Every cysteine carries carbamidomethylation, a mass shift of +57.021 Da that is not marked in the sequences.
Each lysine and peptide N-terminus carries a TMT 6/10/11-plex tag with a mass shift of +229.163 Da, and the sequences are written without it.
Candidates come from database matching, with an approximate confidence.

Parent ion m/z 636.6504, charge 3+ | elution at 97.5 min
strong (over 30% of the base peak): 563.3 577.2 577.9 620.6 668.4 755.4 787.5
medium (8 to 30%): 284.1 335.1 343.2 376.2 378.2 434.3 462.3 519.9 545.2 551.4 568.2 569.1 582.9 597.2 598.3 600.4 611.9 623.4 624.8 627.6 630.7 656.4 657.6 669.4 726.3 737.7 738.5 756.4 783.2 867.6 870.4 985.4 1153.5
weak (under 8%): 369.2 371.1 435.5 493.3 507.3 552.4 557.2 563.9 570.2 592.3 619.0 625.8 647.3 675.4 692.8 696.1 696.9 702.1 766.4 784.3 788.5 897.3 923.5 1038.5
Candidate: LPQ[Deamidated]VSPADSGEYVCR (confidence 0.95)
Modified residues: deamidation on Q3; Chemical formula: C79[13C]4H131N20[15N]O28S; Precursor error: -0.2 ppm; Cleavages seen: 11 of 14; Organism: Homo sapiens; Measured neutral mass: 1906.929 Da; Order not fixed by the main ion series: P2-V4, P6-A7
Fragment annotation:
* 335.1 = y2+
* 434.3 = y3+
* 597.2 = y4+
* 726.3 = y5+
* 783.2 = y6+
* 870.4 = y7+
* 985.4 = y8+
* 493.3 = y8++
* 1153.5 = y10+
* 577.2 = y10++
* 620.6 = y11++
* 343.2 = b1+
* 668.4 = b4+
* 755.4 = b5+
* 378.2 = b5++
* 923.5 = b7+
* 462.3 = b7++
* 1038.5 = b8+
* 519.9 = b8++
* 563.3 = b9++
* 656.4 = b11++
* 737.7 = b12++
* 787.5 = b13++
* 867.6 = b14++
* 568.2 = y10-H2O++
* 611.9 = y11-H2O++
* 582.9 = b10-H2O++
* 647.3 = b11-H2O++
* 630.7 = precursor-H2O+++
* 598.3 = y4+ iso1
* 669.4 = b4+ iso1
* 756.4 = b5+ iso1
* 784.3 = y6+ iso1

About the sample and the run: Taxon: Homo sapiens. Brain capillaries lysed in DDM buffer, sonicated, reduced/alkylated, TCA-precipitated, LysC/trypsin digested, TMT 10-plex labelled, pooled, high-pH reversed-phase fractionated into 8 fractions; LC-MS2/MS3 on Orbitrap Fusion. Cleaved with trypsin. Mass spectrometer Orbitrap Fusion, fragmentation CID. Fragment tolerance: 0.5 m/z.